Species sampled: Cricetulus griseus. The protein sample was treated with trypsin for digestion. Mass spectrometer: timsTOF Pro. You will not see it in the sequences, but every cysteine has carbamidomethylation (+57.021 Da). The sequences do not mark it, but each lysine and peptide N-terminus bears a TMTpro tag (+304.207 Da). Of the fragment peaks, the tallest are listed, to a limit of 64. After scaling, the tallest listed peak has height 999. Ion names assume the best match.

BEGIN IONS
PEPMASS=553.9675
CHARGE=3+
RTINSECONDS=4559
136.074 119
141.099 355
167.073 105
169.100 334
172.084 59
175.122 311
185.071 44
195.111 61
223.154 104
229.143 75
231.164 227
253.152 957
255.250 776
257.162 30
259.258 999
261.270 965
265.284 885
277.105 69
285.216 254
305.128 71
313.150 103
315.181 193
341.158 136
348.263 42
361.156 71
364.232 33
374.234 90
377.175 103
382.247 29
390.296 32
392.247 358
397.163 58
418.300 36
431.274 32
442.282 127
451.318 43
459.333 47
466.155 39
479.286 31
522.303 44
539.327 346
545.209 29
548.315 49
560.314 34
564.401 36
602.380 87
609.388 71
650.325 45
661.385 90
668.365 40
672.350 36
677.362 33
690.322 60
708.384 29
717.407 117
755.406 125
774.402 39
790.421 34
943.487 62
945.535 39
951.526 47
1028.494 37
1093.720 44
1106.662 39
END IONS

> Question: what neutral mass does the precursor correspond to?
A neutral mass of 1658.881 Da follows from (m/z − 1.00728) × 3.

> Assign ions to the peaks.
b1 (392.247), y5 (539.327), y1 (175.122), y4 (442.282), y7 (755.406), b4 (717.407), b3 (602.380), y9 (943.487), y5-17 (522.303), y6 (668.365), y2-17 (257.162)

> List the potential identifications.
SPIDSTSEPPAVR (confidence 0.99)

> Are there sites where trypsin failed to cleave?
Missed cleavages: none.

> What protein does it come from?
Protein transport protein Sec24C (Sec24c, G3GWP1), residues 958 to 970; number of other genes with the same peptide: 1.

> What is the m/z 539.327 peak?
The ion observed at m/z 539.327 is y5. It represents the last 5 residues (PPAVR), charge 1+.